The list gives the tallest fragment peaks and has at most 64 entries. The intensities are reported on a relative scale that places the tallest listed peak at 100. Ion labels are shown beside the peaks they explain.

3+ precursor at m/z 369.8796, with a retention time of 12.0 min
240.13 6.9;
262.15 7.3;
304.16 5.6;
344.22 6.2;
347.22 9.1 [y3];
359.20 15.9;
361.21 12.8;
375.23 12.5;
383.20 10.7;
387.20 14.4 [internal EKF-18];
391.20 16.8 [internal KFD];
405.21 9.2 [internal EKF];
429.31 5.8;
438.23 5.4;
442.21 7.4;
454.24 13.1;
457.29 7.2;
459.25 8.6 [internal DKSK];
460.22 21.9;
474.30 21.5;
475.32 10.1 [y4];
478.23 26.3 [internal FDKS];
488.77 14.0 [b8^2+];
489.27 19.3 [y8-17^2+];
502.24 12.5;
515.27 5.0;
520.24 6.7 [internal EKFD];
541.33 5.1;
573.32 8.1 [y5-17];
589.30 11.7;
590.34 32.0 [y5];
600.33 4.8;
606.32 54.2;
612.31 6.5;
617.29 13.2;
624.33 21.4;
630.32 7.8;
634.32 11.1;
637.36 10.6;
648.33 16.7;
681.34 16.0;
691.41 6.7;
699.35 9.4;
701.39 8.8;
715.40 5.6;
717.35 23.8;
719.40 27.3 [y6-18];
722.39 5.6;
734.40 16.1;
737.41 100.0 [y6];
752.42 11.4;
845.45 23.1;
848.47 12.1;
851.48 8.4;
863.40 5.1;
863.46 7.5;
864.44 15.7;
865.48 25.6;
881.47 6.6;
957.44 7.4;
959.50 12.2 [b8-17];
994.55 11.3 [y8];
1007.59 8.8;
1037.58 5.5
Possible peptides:
- IEKFDKSKL (near certain)
Mods: none | Elemental formula: C51H86N12O15 | Calculated mass: 1106.6336 Da | Precursor error: -15.0 ppm

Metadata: The sample was obtained from Homo sapiens. Sample conditions: material: pleural effusion cells; clinical group: epithelioid malignant pleural mesothelioma; extract: HLA class I peptides (W6/32 immunoprecipitation). Digestion: none; peptides measured without protease treatment. MS/MS acquired on Bruker Daltonics timsTOF series.